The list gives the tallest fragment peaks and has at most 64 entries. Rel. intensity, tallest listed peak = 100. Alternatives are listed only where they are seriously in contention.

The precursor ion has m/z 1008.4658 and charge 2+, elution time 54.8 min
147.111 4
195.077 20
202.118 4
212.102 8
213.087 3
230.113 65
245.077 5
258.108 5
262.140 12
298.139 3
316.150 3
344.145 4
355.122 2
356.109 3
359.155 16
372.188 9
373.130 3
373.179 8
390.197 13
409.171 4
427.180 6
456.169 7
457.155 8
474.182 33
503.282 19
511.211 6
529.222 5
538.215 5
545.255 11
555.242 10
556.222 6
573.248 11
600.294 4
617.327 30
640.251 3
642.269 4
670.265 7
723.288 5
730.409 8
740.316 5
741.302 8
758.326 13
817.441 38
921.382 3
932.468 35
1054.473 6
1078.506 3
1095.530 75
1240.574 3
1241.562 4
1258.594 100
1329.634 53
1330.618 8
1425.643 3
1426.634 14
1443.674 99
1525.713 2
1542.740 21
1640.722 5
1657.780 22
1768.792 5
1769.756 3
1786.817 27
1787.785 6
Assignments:
| m/z | ion |
|---|---|
| 1258.594 | y10 |
| 1443.674 | y12 |
| 1095.530 | y9 |
| 230.113 | b2 |
| 1329.634 | y11 |
| 817.441 | y7 |
| 932.468 | y8 |
| 474.182 | b4 |
| 617.327 | y5 |
| 1786.817 | y15 |
| 1657.780 | y14 |
| 1542.740 | y13 |
| 503.282 | y4 |
| 359.155 | b3 |
| 1426.634 | y12-NH3 |
| 758.326 | b7 |
| 390.197 | y3 |
| 262.140 | y2 |
| 573.248 | b5 |
| 545.255 | a5 |
| 555.242 | b5-H2O |
| 372.188 | y3-H2O |
| 730.409 | y6 |
| 212.102 | b2-H2O |
| 457.155 | b4-NH3 |
| 741.302 | b7-NH3 |
| 456.169 | b4-H2O |
| 670.265 | b6-NH3 |
| 556.222 | b5-NH3 |
| 740.316 | b7-H2O |
| 245.077 | int. ED |
| 258.108 | int. QE |
| 1768.792 | y15-H2O |
| 1241.562 | y10-NH3 |
| 600.294 | y5-NH3 |
| 147.111 | y1 |
| 344.145 | int. EDV |
| 202.118 | a2 |
| 298.139 | int. DSL-H2O |
| 213.087 | b2-NH3 |
| 1078.506 | y9-NH3 |
| 1240.574 | y10-H2O |
| 316.150 | int. DSL |
| 1525.713 | y13-NH3 |
Possible sequences:
#1 TQEDVNAYYDSLNLQDK [confident]
Chemical formula: C86H130N22O34
Monoisotopic mass: 2014.9120 Da
Mass error: +2.5 ppm
Share of listed intensity explained: 88%
Cleavages seen: 15 of 16
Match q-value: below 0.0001
Protein match: PPG1 (ppg1, Q9P3Y6)
Residues the ladder does not order: T1-Q2

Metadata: The sample was taken from Sordaria macrospora. Sample conditions: strain: R19027 (wild type); genotype: wild type; genome: PRJNA391581; material: mycelium; time: 7 days; medium: BMM liquid medium; method: trypsin digestion, pH 8. Enzyme used for proteolysis: trypsin.